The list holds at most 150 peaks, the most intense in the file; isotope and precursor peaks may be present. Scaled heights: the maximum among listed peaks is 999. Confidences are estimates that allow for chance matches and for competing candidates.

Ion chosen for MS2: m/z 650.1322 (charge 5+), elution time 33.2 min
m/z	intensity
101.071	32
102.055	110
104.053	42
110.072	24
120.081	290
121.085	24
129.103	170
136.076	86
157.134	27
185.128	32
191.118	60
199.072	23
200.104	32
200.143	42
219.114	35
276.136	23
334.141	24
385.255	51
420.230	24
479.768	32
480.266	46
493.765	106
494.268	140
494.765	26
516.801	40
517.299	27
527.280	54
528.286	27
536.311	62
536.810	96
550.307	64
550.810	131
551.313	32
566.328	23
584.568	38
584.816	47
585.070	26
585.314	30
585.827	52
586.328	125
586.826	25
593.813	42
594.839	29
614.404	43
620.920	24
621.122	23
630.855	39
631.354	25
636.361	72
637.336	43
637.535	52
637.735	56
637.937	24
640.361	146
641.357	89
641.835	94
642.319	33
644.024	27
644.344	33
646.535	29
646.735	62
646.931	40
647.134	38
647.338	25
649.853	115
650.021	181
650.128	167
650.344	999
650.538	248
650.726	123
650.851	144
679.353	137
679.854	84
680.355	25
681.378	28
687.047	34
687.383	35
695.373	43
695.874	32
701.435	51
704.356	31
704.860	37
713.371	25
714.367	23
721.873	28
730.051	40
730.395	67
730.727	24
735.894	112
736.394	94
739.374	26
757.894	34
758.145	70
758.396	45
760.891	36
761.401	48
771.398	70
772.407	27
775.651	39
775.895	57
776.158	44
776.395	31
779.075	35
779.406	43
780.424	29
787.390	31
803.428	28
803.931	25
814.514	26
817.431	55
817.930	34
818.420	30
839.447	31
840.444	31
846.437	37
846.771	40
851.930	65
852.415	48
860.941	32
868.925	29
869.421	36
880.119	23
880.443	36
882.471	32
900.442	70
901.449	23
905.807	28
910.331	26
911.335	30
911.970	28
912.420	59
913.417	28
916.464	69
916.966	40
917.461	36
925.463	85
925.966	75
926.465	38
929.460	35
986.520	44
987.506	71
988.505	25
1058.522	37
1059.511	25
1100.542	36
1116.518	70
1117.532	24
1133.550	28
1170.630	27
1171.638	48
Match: FADKFTSDFEENKKAVEEVAM(ox)ISTKPLR
P(correct): 99%
Mods: oxidation on M21
Calculated mass: 3245.6278 Da
Mass error: -1.0 ppm
Bond coverage: 18 of 27
Protein match: Small ribosomal subunit protein eS17 (rps17e, Q6LZP7)
Organism: Methanococcus maripaludis
Order taken from the database: F1-A2, K4-F5, N12-K14, A15-V16, A20-M21, T24-K25, P26-R28
Explained peaks: 102.06: imm(E) | 104.05: imm(M) | 120.08: imm(F) | 121.09: imm(F) iso1 | 191.12: a2 | 219.11: b2 | 334.14: b3 | 385.26: y3 | 516.80: y9 2+ | 517.30: y9 2+ iso1 | 566.33: y10 2+ | 614.40: y5 | 630.86: y11 2+ | 631.35: y11 2+ iso1 | 637.34: parent-CH4SO 5+ | 637.54: parent-CH4SO 5+ iso1 | 637.74: parent-CH4SO 5+ iso2 | 637.94: parent-CH4SO 5+ iso3 | 644.02: y17 3+ | 646.54: parent-H2O 5+ | 646.74: parent-NH3 5+ | 646.93: parent-NH3 5+ iso1 | 647.13: parent-NH3 5+ iso2 | 647.34: parent-NH3 5+ iso3 | 687.05: y18 3+ | 687.38: y18 3+ iso1 | 695.37: y12 2+ | 695.87: y12 2+ iso1 | 701.44: y6 | 730.05: y19 3+ | 735.89: y13-H2O 2+ | 736.39: y13-H2O 2+ iso1 | 779.08: y20 3+ | 779.41: y20 3+ iso1 | 780.42: y14 2+ | 814.51: y7 | 817.43: y21 3+ | 846.44: y22 3+ | 846.77: y22 3+ iso1 | 880.12: y23 3+ | 912.42: b8 | 913.42: b8 iso1 | 929.46: b16 2+

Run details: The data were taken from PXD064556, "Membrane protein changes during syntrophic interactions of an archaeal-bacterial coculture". The study covers Nitratidesulfovibrio vulgaris str. Hildenborough and Methanococcus maripaludis S2. Sample details: treatment: monoculture; material: whole cells; medium: CCMA medium, anaerobic, 37 °C; time: stationary phase. Protein digestion was performed with trypsin. Instrument and fragmentation method: Orbitrap Exploris 480, HCD.